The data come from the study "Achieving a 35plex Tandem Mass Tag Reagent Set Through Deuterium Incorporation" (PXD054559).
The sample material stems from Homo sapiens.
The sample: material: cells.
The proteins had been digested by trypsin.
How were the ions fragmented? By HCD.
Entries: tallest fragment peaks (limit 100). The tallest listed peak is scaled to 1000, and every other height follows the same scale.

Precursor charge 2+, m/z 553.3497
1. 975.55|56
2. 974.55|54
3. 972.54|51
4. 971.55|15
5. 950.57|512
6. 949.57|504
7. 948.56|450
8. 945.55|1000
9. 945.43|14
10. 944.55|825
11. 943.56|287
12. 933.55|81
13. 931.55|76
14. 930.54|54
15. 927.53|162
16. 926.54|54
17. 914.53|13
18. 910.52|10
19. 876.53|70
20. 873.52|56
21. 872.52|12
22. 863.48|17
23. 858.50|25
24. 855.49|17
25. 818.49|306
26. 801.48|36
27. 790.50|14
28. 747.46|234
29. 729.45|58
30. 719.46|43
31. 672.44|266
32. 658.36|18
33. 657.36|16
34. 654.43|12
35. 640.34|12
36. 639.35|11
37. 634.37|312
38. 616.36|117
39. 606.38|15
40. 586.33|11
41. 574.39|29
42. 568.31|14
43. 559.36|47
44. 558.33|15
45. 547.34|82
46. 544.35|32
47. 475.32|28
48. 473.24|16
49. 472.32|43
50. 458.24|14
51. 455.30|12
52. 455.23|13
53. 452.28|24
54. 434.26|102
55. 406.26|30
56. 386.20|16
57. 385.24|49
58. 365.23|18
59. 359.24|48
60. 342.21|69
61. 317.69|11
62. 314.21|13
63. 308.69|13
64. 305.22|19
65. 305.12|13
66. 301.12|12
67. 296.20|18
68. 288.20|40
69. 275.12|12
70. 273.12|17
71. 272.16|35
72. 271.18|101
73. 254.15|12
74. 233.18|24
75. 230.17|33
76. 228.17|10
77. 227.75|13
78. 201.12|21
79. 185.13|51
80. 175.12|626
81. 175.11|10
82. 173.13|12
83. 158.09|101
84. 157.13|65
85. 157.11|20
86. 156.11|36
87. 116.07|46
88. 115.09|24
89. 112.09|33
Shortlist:
* [+304.2071]-ELSIAIR: tentative
* [+304.2071]-EISLALR: speculative
The I/L forms fit the peaks equally well.
Identified fragments (first sequence): y(1) 175.12; y(2) 288.20; y(3) 359.24; y(4) 472.32; y(5) 559.36; y(6) 672.44; b(1) 434.26; b(2) 547.34; b(3) 634.37; b(4) 747.46; b(5) 818.49; y(1)-H2O 157.11; y(1)-NH3 158.09; y(2)-NH3 271.18; y(3)-NH3 342.21; y(4)-NH3 455.30; y(6)-H2O 654.43; b(3)-H2O 616.36; b(4)-H2O 729.45; a(1) 406.26; a(3) 606.38; a(4) 719.46; a(5) 790.50; p-H2O²⁺ 544.35; int. SIA-H2O 254.15; int. SIA 272.16; int. LSI-H2O 296.20; int. LSI 314.21; int. LSIA 385.24; Imm-R-NH3 112.09; intact tag 305.22